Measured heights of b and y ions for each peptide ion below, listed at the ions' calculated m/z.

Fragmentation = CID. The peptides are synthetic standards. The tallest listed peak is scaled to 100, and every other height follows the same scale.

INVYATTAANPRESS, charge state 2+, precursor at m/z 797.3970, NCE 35
228.13 [1] [b2]
322.12 [1] [y3]
327.20 [5] [b3]
416.20 [1] [y8^2+]
478.23 [3] [y4]
490.27 [4] [b4]
517.25 [1] [y10^2+]
561.30 [8] [b5]
575.28 [100] [y5]
634.30 [2] [y12^2+]
636.84 [1] [b12^2+]
662.35 [5] [b6]
683.83 [5] [y13^2+]
689.32 [66] [y6]
701.36 [4] [b13^2+]
744.88 [24] [b14^2+]
760.36 [65] [y7]
763.40 [6] [b7]
831.40 [36] [y8]
834.44 [20] [b8]
905.47 [24] [b9]
932.44 [25] [y9]
1019.52 [44] [b10]
1033.49 [31] [y10]
1104.53 [21] [y11]
1116.57 [1] [b11]
1267.59 [13] [y12]
1272.67 [4] [b12]
1366.66 [3] [y13]
1401.71 [1] [b13]
1480.70 [1] [y14]

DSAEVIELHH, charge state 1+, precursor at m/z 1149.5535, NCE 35
403.15 [1] [b4]
406.22 [5] [y3]
502.21 [3] [b5]
535.26 [5] [y4]
615.30 [5] [b6]
648.35 [5] [y5]
744.34 [22] [b7]
747.41 [5] [y6]
857.43 [25] [b8]
876.46 [2] [y7]
947.49 [2] [y8]
994.48 [100] [b9]
1034.53 [21] [y9]

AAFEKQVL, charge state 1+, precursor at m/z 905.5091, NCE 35
290.15 [1] [b3]
359.23 [1] [y3]
419.19 [11] [b4]
487.32 [4] [y4]
547.29 [13] [b5]
616.37 [3] [y5]
675.35 [42] [b6]
763.43 [5] [y6]
774.41 [100] [b7]
834.47 [1] [y7]

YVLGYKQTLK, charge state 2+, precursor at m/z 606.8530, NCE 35
260.20 [2] [y2]
263.14 [18] [b2]
309.20 [1] [y5^2+]
361.24 [2] [y3]
376.22 [2] [b3]
390.73 [2] [y6^2+]
419.25 [6] [y7^2+]
433.24 [2] [b4]
475.79 [100] [y8^2+]
489.30 [6] [y4]
525.32 [16] [y9^2+]
533.80 [1] [b9^2+]
596.31 [2] [b5]
617.40 [9] [y5]
724.40 [1] [b6]
780.46 [10] [y6]
837.48 [42] [y7]
852.46 [2] [b7]
950.57 [46] [y8]
953.51 [4] [b8]
1049.64 [2] [y9]
1066.59 [9] [b9]

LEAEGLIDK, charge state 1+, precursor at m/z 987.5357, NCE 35
314.17 [6] [b3]
375.22 [21] [y3]
443.21 [7] [b4]
488.31 [12] [y4]
500.24 [17] [b5]
545.33 [67] [y5]
613.32 [63] [b6]
674.37 [23] [y6]
726.40 [37] [b7]
745.41 [100] [y7]
841.43 [56] [b8]
874.45 [8] [y8]

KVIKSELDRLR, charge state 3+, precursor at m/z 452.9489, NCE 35
171.13 [1] [b3^2+]
175.12 [2] [y1]
222.66 [6] [y3^2+]
228.17 [1] [b2]
235.18 [1] [b4^2+]
280.17 [1] [y4^2+]
288.20 [1] [y2]
336.71 [12] [y5^2+]
341.25 [1] [b3]
343.22 [1] [b6^2+]
399.76 [1] [b7^2+]
401.23 [1] [y6^2+]
444.30 [10] [y3]
444.75 [10] [y7^2+]
457.27 [1] [b8^2+]
469.35 [1] [b4]
508.80 [17] [y8^2+]
535.32 [1] [b9^2+]
556.38 [4] [b5]
559.33 [1] [y4]
565.34 [100] [y9^2+]
591.86 [2] [b10^2+]
614.87 [59] [y10^2+]
672.42 [1] [y5]
685.42 [1] [b6]
798.51 [1] [b7]
801.46 [1] [y6]
888.49 [1] [y7]
913.54 [1] [b8]
1016.58 [1] [y8]

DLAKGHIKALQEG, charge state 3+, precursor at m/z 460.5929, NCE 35
205.08 [5] [y2]
229.12 [7] [b2]
243.14 [1] [b5^2+]
300.16 [2] [b3]
311.67 [6] [b6^2+]
323.18 [1] [y6^2+]
333.14 [2] [y3]
368.21 [5] [b7^2+]
379.72 [1] [y7^2+]
428.25 [2] [b4]
432.26 [5] [b8^2+]
446.22 [3] [y4]
448.25 [1] [y8^2+]
467.78 [2] [b9^2+]
476.76 [1] [y9^2+]
485.27 [1] [b5]
517.26 [2] [y5]
524.32 [10] [b10^2+]
540.81 [3] [y10^2+]
576.33 [25] [y11^2+]
588.35 [100] [b11^2+]
622.33 [8] [b6]
632.87 [1] [y12^2+]
645.36 [6] [y6]
652.87 [18] [b12^2+]
735.41 [5] [b7]
758.44 [2] [y7]
863.51 [1] [b8]
895.50 [1] [y8]
934.55 [1] [b9]
952.52 [1] [y9]
1047.63 [1] [b10]
1080.62 [1] [y10]

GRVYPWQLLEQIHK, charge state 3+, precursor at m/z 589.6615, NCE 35
199.13 [41] [y3^2+]
214.13 [3] [b2]
238.63 [1] [b4^2+]
263.16 [4] [y4^2+]
284.17 [32] [y2]
287.16 [15] [b5^2+]
313.20 [6] [b3]
327.68 [2] [y5^2+]
380.20 [44] [b6^2+]
384.22 [20] [y6^2+]
397.26 [8] [y3]
440.77 [25] [y7^2+]
444.23 [75] [b7^2+]
476.26 [69] [b4]
500.77 [88] [b8^2+]
525.31 [23] [y4]
557.31 [25] [b9^2+]
573.31 [12] [b5]
597.84 [2] [y9^2+]
621.84 [9] [b10^2+]
646.36 [10] [y10^2+]
654.36 [91] [y5]
685.86 [12] [b11^2+]
727.89 [2] [y11^2+]
742.41 [13] [b12^2+]
759.39 [46] [b6]
767.44 [100] [y6]
777.43 [6] [y12^2+]
810.94 [71] [b13^2+]
855.48 [1] [y13^2+]
880.53 [97] [y7]
887.45 [48] [b7]
1000.54 [26] [b8]
1008.58 [13] [y8]
1113.62 [3] [b9]
1194.66 [1] [y9]
1242.66 [2] [b10]
1291.72 [1] [y10]
1370.72 [2] [b11]
1483.81 [3] [b12]

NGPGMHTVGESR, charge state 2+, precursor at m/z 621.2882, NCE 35
175.12 [1] [y1]
262.15 [10] [y2]
269.12 [1] [b3]
297.63 [1] [b6^2+]
324.67 [1] [y6^2+]
326.15 [2] [b4]
348.15 [1] [b7^2+]
391.19 [4] [y3]
393.20 [3] [y7^2+]
397.68 [3] [b8^2+]
426.20 [1] [b9^2+]
448.22 [23] [y4]
457.19 [2] [b5]
458.72 [23] [y8^2+]
487.23 [1] [y9^2+]
535.76 [100] [y10^2+]
547.28 [14] [y5]
564.27 [56] [y11^2+]
594.25 [13] [b6]
648.33 [26] [y6]
695.29 [5] [b7]
785.39 [46] [y7]
794.36 [10] [b8]
851.38 [3] [b9]
916.43 [6] [y8]
973.45 [6] [y9]
980.43 [11] [b10]
1067.46 [2] [b11]
1070.50 [3] [y10]

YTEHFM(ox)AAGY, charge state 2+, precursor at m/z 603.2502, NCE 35
182.08 [12] [y1]
239.10 [48] [y2]
265.12 [2] [b2]
310.14 [8] [y3]
381.18 [12] [y4]
394.16 [1] [b3]
413.17 [1] [b6^2+]
448.68 [4] [b7^2+]
484.20 [17] [b8^2+]
512.71 [28] [b9^2+]
521.72 [1] [y9^2+]
528.21 [4] [y5]
531.22 [4] [b4]
675.28 [4] [y6]
678.29 [5] [b5]
812.34 [2] [y7]
825.32 [30] [b6]
896.36 [27] [b7]
941.38 [5] [y8]
967.40 [100] [b8]
1024.42 [38] [b9]
1042.43 [2] [y9]

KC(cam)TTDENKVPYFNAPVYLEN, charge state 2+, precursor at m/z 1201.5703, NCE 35
375.19 [1] [y3]
390.18 [1] [b3]
491.23 [1] [b4]
538.25 [4] [y4]
587.28 [1] [b10^2+]
606.26 [8] [b5]
637.32 [1] [y5]
734.37 [24] [y6]
735.30 [10] [b6]
742.35 [1] [b12^2+]
777.40 [1] [y13^2+]
799.37 [1] [b13^2+]
805.41 [11] [y7]
834.43 [1] [y14^2+]
849.34 [5] [b7]
883.41 [3] [b15^2+]
898.95 [1] [y15^2+]
919.45 [4] [y8]
932.95 [16] [b16^2+]
956.46 [3] [y16^2+]
977.44 [20] [b8]
1006.98 [3] [y17^2+]
1014.48 [18] [b17^2+]
1057.51 [3] [y18^2+]
1066.52 [8] [y9]
1071.02 [30] [b18^2+]
1076.50 [100] [b9]
1135.54 [37] [b19^2+]
1137.52 [10] [y19^2+]
1173.56 [10] [b10]

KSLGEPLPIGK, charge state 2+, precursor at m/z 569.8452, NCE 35
204.13 [17] [y2]
216.13 [5] [b2]
258.14 [1] [b5^2+]
264.18 [1] [y5^2+]
306.67 [1] [b6^2+]
317.22 [4] [y3]
329.22 [4] [b3]
363.21 [1] [b7^2+]
377.23 [1] [y7^2+]
386.24 [3] [b4]
411.74 [2] [b8^2+]
414.27 [49] [y4]
462.28 [1] [y9^2+]
468.28 [1] [b9^2+]
505.80 [2] [y10^2+]
515.28 [43] [b5]
527.36 [2] [y5]
612.34 [2] [b6]
624.41 [77] [y6]
725.42 [51] [b7]
753.45 [9] [y7]
810.47 [41] [y8]
822.47 [3] [b8]
923.56 [39] [y9]
935.56 [46] [b9]
992.58 [23] [b10]
1010.59 [100] [y10]

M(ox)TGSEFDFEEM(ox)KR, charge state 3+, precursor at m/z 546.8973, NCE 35
175.12 [7] [y1]
225.63 [2] [y3^2+]
249.09 [14] [b2]
290.15 [2] [y4^2+]
303.21 [1] [y2]
306.11 [1] [b3]
354.67 [2] [y5^2+]
393.14 [1] [b4]
428.21 [73] [y6^2+]
450.25 [3] [y3]
485.72 [19] [y7^2+]
522.19 [5] [b5]
559.25 [42] [y8^2+]
579.29 [5] [y4]
623.77 [20] [y9^2+]
667.29 [39] [y10^2+]
669.25 [2] [b6]
695.80 [100] [y11^2+]
708.33 [4] [y5]
746.32 [36] [y12^2+]
784.28 [6] [b7]
855.40 [3] [y6]
931.35 [1] [b8]
970.43 [1] [y7]
1060.39 [1] [b9]
1117.50 [1] [y8]
1189.44 [1] [b10]
1246.54 [1] [y9]
1336.47 [1] [b11]